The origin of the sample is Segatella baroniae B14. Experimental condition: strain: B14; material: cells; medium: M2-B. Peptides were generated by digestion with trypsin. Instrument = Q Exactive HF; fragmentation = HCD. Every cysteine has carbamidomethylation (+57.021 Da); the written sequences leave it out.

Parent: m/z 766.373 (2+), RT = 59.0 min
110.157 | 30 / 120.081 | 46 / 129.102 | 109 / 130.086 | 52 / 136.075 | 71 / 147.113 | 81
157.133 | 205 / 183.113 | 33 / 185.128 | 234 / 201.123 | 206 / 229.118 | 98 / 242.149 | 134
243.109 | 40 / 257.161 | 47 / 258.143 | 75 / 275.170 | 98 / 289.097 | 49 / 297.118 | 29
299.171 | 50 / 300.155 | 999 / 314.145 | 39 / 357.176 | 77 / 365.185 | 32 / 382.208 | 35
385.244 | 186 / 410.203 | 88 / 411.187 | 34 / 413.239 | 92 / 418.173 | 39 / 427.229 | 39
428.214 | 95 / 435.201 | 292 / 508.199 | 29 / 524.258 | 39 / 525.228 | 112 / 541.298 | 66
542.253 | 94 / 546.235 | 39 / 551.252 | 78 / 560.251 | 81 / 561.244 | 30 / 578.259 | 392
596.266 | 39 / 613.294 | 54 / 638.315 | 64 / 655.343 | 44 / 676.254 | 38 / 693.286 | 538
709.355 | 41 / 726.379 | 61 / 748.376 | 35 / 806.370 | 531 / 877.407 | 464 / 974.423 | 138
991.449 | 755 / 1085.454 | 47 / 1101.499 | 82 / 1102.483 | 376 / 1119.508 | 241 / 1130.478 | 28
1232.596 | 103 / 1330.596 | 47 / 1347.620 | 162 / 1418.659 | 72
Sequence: IADLQNALDE[Methyl]CQK
How sure: 85%
Competing matches: something else 15%
PTMs: methylation on E10; Elemental formula: C63H106N18O24S; Theoretical neutral mass: 1530.7348 Da; Bonds covered: 12 of 12; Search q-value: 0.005; From protein: Putative immunoreactive 43 kDa antigen PG32 (PBR_2501, D8DZE1); Protein positions: 249-261; Organism: Segatella baroniae; Residues the ladder does not order: none
Peak identities: 147.113 -> y1, 275.170 -> y2, 435.201 -> y3, 578.259 -> y4, 693.286 -> y5, 806.370 -> y6, 877.407 -> y7, 991.449 -> y8, 1119.508 -> y9, 1232.596 -> y10, 1347.620 -> y11, 1418.659 -> y12, 185.128 -> b2, 300.155 -> b3, 413.239 -> b4, 541.298 -> b5, 655.343 -> b6, 726.379 -> b7, 129.102 -> y1-H2O, 130.086 -> y1-NH3, 257.161 -> y2-H2O, 258.143 -> y2-NH3, 418.173 -> y3-NH3, 560.251 -> y4-H2O, 676.254 -> y5-NH3, 974.423 -> y8-NH3, 1101.499 -> y9-H2O, 1102.483 -> y9-NH3, 551.252 -> y9-H2O++, 1330.596 -> y11-NH3, 638.315 -> b6-NH3, 709.355 -> b7-NH3, 157.133 -> a2, 385.244 -> a4, 201.123 -> int. DL-CO, 229.118 -> int. DL, 242.149 -> int. LQ, 243.109 -> int. QN, 289.097 -> int. CQ, 299.171 -> int. NAL, 314.145 -> int. QNA, 357.176 -> int. DLQ, 427.229 -> int. LQNA, 428.214 -> int. ADLQ